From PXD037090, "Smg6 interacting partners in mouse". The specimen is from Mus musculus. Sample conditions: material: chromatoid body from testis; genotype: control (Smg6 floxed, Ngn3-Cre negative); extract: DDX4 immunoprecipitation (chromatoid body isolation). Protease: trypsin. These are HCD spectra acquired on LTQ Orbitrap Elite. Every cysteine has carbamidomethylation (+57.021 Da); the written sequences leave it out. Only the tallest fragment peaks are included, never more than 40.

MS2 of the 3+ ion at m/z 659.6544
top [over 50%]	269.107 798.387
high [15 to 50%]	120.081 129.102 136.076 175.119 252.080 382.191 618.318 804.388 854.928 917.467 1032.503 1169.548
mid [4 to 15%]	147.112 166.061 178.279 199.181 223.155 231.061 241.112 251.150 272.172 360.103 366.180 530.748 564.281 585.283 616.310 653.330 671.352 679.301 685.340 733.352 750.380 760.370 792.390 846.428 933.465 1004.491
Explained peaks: y(1) 175.119, y(5) 618.318, y(6) 733.352, y(7) 804.388, y(8) 917.467, y(9) 1032.503, y(10) 1169.548, y(10)++ 585.283, y(12)++ 685.340, y(14)++ 798.387, y(15)++ 854.928, b(2) 269.107, b(3) 382.191, b(9)++ 530.748, a(2) 241.112, internal HL-CO 223.155, internal HL 251.150, internal LHD 366.180, internal PESLH 564.281, internal PESLHD 679.301
Assignment: MHLPESLHDLADNETVR - near certain, 99%
PTMs: none
Mass error: -0.4 ppm
Bond coverage: 10 of 16
Precursor neutral mass: 1975.941 Da